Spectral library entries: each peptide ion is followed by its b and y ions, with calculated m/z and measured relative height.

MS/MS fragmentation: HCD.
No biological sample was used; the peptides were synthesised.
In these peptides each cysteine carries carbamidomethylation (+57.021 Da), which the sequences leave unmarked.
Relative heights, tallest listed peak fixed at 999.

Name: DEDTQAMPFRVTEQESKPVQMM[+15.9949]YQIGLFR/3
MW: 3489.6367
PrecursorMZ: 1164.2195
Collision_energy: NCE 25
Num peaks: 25
175.119 190 y1
322.187 91 y2
360.104 122 b3
492.293 252 y4
589.210 122 b5
660.247 509 b6
733.436 120 y6
749.881 408 y12²⁺
791.288 293 b7
813.928 98 y13²⁺
857.444 225 y14²⁺
896.499 216 y7
985.995 127 y16²⁺
996.952 151 b17²⁺
1043.534 178 y8
1050.516 105 y17²⁺
1174.575 250 y9
1290.578 94 b11
1302.633 330 y10
1391.626 154 b12
1498.755 999 y12
1520.669 170 b13
1648.727 132 b14
1777.770 126 b15
1992.897 152 b17

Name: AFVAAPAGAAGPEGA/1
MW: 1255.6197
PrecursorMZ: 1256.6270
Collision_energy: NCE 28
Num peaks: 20
219.113 14 b2
318.181 45 b3
373.172 105 y4
389.218 113 b4
430.193 135 y5
460.255 155 b5
501.230 100 y6
557.308 37 b6
572.267 49 y7
628.345 31 b7
629.289 113 y8
685.367 122 b8
756.404 233 b9
797.379 999 y10
827.441 186 b10
868.416 226 y11
884.462 106 b11
939.453 47 y12
1038.521 16 y13
1167.579 28 b14

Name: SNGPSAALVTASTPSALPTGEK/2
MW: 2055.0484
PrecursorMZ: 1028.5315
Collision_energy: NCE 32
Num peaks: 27
147.113 13 y1
202.082 13 b2
259.104 24 b3
276.155 8 y2
333.177 58 y3
356.156 13 b4
434.225 26 y4
443.188 16 b5
531.277 999 y5
585.263 46 b7
644.361 156 y6
698.347 48 b8
715.398 57 y7
797.415 37 b9
802.430 20 y8
898.463 13 b10
899.483 461 y9
969.500 12 b11
1000.531 104 y10
1087.563 193 y11
1158.600 179 y12
1259.648 433 y13
1358.716 228 y14
1471.800 136 y15
1542.837 99 y16
1613.875 10 y17
1700.906 9 y18

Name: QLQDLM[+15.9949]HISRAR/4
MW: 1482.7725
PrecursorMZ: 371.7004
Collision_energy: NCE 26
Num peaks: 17
175.119 52 y1
201.632 5 y3²⁺
242.150 55 b2
246.156 25 y2
247.149 122 y6³⁺
296.161 82 y7³⁺
301.690 277 y5²⁺
333.855 266 y8³⁺
370.220 999 y6²⁺
414.884 19 y10³⁺
443.737 413 y7²⁺
485.235 9 b4
489.289 40 y4
500.279 99 y8²⁺
557.793 175 y9²⁺
602.373 32 y5
621.822 72 y10²⁺

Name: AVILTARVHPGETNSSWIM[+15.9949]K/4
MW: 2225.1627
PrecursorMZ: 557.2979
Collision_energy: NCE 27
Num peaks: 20
147.113 245 y1
171.113 485 b2
284.197 88 b3
294.148 311 y2
297.159 146 y4²⁺
384.191 84 y6²⁺
407.232 468 y3
593.312 633 y4
610.637 89 y16³⁺
622.859 104 b12²⁺
633.295 552 y11²⁺
673.383 161 b13²⁺
680.344 999 y5
686.026 863 y18³⁺
730.404 801 b14²⁺
767.376 214 y6
773.920 258 b15²⁺
817.436 109 b16²⁺
915.452 93 y16²⁺
961.594 237 b9

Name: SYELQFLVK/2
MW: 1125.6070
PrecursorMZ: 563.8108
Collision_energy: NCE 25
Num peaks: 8
147.113 408 y1
246.181 201 y2
251.103 553 b2
374.242 176 y6²⁺
380.145 189 b3
634.392 199 y5
747.476 448 y6
876.519 999 y7

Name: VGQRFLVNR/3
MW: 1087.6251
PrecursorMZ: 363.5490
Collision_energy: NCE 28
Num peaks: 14
157.097 14 b2
175.119 32 y1
221.132 4 b4²⁺
289.162 21 y2
388.230 57 y3
402.746 16 y6²⁺
441.257 5 b4
457.764 7 b8²⁺
466.775 104 y7²⁺
495.286 999 y8²⁺
501.314 24 y4
588.325 8 b5
648.383 28 y5
701.409 24 b6